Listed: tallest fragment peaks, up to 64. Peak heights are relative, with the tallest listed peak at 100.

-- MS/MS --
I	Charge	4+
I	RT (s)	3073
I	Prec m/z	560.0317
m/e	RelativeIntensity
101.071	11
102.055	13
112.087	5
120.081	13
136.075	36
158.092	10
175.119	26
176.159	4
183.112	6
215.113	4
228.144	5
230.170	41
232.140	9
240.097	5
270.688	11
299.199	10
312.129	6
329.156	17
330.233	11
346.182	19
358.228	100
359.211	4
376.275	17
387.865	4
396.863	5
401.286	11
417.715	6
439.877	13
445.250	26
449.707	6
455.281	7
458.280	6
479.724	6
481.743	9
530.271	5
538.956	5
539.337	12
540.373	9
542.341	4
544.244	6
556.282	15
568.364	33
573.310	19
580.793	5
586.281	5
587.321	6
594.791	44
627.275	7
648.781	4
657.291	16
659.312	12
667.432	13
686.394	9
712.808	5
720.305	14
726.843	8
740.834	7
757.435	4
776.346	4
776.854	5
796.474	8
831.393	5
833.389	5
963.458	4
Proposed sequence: no peptide assigned

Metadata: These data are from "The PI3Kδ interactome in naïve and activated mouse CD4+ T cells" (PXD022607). This sample is of Mus musculus origin. Protease: trypsin. Spectra were acquired by HCD fragmentation; the instrument was Q Exactive Plus.